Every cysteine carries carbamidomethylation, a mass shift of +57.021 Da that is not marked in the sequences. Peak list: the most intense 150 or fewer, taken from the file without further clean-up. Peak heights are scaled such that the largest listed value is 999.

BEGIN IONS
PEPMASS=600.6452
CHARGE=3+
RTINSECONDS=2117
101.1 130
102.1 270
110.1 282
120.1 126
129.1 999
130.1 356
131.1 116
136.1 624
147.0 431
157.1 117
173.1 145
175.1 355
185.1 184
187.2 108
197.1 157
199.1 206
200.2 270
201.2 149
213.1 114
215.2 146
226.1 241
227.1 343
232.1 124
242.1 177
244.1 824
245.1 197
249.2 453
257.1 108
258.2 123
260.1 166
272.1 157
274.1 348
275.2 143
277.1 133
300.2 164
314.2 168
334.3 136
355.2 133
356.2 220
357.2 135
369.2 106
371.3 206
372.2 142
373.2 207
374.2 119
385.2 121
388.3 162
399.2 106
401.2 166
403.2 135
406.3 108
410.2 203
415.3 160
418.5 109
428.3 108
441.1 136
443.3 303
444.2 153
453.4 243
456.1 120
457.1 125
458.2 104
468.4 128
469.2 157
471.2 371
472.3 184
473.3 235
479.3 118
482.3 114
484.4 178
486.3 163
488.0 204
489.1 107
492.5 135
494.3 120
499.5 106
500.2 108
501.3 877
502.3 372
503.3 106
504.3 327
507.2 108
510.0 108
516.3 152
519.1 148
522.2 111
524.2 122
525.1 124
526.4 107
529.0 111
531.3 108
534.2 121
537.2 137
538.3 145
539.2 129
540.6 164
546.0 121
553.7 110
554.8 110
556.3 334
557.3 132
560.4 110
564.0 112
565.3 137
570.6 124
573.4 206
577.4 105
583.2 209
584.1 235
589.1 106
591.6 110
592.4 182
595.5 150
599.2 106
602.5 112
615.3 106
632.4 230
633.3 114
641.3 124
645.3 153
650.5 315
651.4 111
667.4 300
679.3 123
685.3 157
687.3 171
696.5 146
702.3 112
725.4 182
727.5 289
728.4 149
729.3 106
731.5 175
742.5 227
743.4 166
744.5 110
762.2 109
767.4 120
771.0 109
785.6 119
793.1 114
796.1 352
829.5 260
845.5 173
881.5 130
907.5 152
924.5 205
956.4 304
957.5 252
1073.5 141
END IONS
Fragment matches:
- 147.0: y(1)
- 244.1: y(2)
- 443.3: y(4)
- 556.3: y(5)
- 685.3: y(6)
- 742.5: y(7)
- 829.5: y(8)
- 415.3: y(8) 2+
- 1073.5: y(10)
- 537.2: y(10) 2+
- 650.5: y(12) 2+
- 388.3: b(3)
- 501.3: b(4)
- 727.5: b(6)
- 486.3: b(8) 2+
- 679.3: b(12) 2+
- 129.1: y(1)-H2O
- 502.3: b(4) isotope
- 557.3: y(5) isotope
- 728.4: b(6) isotope
Putative peptide: KCVLPEEDSGELAKPK
Confidence in the match: 99%
PTMs: only the fixed ones
Precursor error: +0.2 ppm
Intensity explained: 23%
Bond coverage: 10 of 15
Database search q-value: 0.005
Peptide ends: one end was not made by the enzyme

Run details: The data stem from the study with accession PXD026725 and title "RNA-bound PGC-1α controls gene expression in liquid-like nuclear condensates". Species of origin: Mus musculus. Digested with trypsin. Fragment masses are of low resolution, good to about 0.5 m/z.